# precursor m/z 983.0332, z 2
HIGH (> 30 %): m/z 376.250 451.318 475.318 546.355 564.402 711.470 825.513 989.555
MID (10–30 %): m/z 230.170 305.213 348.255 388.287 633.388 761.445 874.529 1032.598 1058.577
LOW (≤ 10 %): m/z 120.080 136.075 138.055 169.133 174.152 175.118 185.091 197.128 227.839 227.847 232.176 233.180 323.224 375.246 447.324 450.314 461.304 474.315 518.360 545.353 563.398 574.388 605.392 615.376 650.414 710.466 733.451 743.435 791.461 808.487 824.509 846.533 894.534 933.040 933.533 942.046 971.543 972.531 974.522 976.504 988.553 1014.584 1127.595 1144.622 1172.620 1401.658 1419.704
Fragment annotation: 120.08 (imm(F)); 305.21 (tag ion); 348.26 (a1); 376.25 (b1); 447.32 (a2); 451.32 (y1); 475.32 (b2); 518.36 (a3); 546.36 (b3); 564.40 (y2); 605.39 (a4); 615.38 (b4-H2O); 633.39 (b4); 711.47 (y3); 733.45 (a5); 743.44 (b5-H2O); 761.45 (b5); 808.49 (y4-NH3); 825.51 (y4); 846.53 (a6); 874.53 (b6); 971.54 (b7-H2O); 972.53 (b7-NH3); 974.52 (precursor-NH3++); 976.50 (y5); 989.56 (b7); 1401.66 (b10); 1419.70 (y9)
Sequence: [+304.2071]-AVASQLDC[+47.9847]NFLK[+304.2071] (0.90)
Mods: a TMTpro tag on the N-terminus, trioxidation on C8 and a TMTpro tag on K12 | Molecular formula: C73[13C]14H143N17[15N]4O27S | Explained intensity: 80% | Bonds covered: 11 of 11 | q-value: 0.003 | Source protein: 26S proteasome regulatory subunit 10B (PSMC6, P62333) | Observed mass: 1964.052 Da | Residues the ladder does not order: none

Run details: Origin (species): Homo sapiens. Sample conditions: method: TMTpro 18-plex, Orbitrap HCD MS2. Digestion: trypsin. Frag. method: HCD.